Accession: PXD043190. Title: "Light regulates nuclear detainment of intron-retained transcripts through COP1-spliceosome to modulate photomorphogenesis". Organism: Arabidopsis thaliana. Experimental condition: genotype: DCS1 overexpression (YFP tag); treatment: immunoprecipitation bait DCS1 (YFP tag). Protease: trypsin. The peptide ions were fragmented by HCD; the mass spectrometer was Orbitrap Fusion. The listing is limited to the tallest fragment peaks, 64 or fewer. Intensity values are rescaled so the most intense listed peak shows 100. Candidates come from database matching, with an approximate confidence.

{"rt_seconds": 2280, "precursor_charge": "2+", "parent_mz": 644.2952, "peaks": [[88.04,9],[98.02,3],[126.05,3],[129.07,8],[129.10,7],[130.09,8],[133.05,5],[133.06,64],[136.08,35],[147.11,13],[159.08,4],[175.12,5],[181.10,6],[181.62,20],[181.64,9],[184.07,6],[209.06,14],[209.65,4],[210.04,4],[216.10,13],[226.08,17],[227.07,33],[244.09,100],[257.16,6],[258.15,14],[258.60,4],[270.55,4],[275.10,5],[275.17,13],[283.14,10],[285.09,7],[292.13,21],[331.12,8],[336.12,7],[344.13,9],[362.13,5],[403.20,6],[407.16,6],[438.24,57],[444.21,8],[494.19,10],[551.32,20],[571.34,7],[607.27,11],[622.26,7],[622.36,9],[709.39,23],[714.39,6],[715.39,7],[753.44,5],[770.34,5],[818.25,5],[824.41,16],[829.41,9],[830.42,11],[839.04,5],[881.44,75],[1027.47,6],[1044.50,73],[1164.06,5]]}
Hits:
1) DQYGDSAIYQK - 0.99
Modified residues: none; Elemental formula: C56H82N14O21; Precursor error: -1.6 ppm; Intensity explained: 66%; Backbone bonds with an ion: 9 of 10; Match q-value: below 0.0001; Order not shown by the fragments: D1-Q2
Peak assignments:
- 244.09: b2
- 881.44: y8
- 1044.50: y9
- 438.24: y3
- 136.08: Imm-Y
- 227.07: b2-NH3
- 709.39: y6
- 292.13: internal QY
- 551.32: y4
- 226.08: b2-H2O
- 824.41: y7
- 258.15: y2-NH3
- 275.17: y2
- 147.11: y1
- 216.10: a2
- 622.36: y5
- 88.04: a1
- 130.09: y1-NH3
- 331.12: internal GDSA
- 129.10: y1-H2O
- 336.12: internal YGD
- 407.16: b3
- 1027.47: y9-NH3
- 257.16: y2-H2O
- 159.08: internal SA